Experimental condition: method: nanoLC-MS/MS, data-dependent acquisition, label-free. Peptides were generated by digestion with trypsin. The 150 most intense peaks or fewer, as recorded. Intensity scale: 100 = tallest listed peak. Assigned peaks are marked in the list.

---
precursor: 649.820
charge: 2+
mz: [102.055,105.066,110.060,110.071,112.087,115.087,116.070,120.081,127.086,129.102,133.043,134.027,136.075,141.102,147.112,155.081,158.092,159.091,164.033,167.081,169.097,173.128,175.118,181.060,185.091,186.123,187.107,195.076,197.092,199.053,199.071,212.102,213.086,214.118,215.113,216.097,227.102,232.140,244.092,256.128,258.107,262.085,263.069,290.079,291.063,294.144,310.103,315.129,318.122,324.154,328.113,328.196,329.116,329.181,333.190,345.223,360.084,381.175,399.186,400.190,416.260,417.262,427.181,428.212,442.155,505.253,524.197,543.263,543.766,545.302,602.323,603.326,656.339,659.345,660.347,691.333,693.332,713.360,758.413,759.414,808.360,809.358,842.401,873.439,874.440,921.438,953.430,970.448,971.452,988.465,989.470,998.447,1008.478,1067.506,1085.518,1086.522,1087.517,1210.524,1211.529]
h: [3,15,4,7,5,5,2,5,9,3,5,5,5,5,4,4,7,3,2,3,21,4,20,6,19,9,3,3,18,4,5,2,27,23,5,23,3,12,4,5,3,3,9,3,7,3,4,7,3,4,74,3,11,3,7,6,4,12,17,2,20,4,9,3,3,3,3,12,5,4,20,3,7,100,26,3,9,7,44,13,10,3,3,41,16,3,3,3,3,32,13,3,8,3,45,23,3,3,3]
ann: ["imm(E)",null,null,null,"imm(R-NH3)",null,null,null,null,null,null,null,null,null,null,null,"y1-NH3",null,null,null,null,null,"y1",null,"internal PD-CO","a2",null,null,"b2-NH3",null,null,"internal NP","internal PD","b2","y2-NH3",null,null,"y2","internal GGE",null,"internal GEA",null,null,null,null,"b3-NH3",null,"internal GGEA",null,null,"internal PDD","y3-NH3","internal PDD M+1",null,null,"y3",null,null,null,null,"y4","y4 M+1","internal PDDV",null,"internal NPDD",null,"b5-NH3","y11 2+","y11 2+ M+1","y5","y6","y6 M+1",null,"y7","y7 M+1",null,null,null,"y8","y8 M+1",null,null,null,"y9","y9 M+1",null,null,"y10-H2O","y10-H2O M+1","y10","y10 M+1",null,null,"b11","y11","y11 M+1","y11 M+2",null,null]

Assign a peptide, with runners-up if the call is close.
VNPDDVGGEALGR - confident

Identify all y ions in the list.
y1, y2, y3, y4, y5, y6, y7, y8, y9, y10 and y11.

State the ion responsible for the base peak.
m/z 659.345 is assigned as y7, that is, the last 7 residues (GGEALGR), charge 1+.